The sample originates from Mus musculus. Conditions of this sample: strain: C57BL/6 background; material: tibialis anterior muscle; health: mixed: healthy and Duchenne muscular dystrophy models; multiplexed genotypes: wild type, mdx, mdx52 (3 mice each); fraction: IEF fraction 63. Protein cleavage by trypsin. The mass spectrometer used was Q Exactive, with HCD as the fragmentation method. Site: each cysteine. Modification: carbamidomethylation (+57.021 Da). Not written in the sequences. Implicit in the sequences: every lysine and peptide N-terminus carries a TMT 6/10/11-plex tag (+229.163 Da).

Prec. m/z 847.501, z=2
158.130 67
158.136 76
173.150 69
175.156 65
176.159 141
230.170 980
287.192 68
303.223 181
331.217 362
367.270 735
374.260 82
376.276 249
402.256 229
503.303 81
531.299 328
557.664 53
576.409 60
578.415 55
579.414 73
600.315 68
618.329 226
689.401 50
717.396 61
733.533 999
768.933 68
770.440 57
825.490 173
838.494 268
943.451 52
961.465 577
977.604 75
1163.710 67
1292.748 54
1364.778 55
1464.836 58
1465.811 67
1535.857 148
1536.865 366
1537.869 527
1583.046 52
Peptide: TAESVEDKK 0.99
Modifications: only the fixed ones; Theoretical neutral mass: 1692.9867 Da; Matched intensity: 62%; Cleavages seen: 7 of 8; Protein match: Titin (Ttn, A0A5K1VVQ9); Position in protein: 34758-34766; Protein's organism: Mus musculus; Precursor neutral mass: 1692.987 Da; Residues the ladder does not order: E6-D7
Peak assignments:
733.533,y(2)
230.170,cleaved tag
961.465,b(7)
331.217,b(1)
531.299,b(3)
838.494,prec-H2O++
376.276,y(1)
402.256,b(2)
618.329,b(4)
303.223,a(1)
374.260,a(2)
503.303,a(3)
977.604,y(4)
600.315,b(4)-H2O
1163.710,y(6)
717.396,b(5)
1292.748,y(7)
943.451,b(7)-H2O
689.401,a(5)